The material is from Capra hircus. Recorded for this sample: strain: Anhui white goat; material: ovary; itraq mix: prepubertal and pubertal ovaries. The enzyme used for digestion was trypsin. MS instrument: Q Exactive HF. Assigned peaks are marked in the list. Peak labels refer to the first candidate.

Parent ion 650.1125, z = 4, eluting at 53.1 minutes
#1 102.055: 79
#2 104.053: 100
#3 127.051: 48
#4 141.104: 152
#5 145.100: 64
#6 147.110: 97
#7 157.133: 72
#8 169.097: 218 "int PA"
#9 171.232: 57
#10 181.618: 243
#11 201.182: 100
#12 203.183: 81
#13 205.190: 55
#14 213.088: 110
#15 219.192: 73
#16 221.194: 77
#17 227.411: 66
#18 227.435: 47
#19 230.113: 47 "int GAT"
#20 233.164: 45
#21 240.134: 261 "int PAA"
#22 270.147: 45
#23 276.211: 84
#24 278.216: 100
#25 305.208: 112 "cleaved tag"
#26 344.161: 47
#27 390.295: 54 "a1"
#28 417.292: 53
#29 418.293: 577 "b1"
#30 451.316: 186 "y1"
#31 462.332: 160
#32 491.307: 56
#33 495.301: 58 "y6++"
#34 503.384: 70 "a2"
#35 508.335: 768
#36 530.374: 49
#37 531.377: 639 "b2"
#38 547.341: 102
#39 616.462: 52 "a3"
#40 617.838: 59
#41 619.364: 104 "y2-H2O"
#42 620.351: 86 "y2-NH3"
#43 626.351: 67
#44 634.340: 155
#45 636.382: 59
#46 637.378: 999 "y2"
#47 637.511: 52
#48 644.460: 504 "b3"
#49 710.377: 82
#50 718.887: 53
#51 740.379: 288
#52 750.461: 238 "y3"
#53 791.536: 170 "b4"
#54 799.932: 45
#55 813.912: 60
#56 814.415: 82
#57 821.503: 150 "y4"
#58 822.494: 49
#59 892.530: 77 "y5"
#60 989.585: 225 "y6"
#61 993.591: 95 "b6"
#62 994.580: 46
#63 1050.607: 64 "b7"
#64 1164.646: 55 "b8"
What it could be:
  (itraq8)-LLLFSDGNSQGATPAAIE(cam)K(itraq8), 90%
Modifications: an iTRAQ 8-plex tag on the N-terminus, carbamidomethylation on E18 and an iTRAQ 8-plex tag on K19; Mass error: -4.3 ppm; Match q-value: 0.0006; Residues whose order the peaks leave open: S5-D6, S9-T13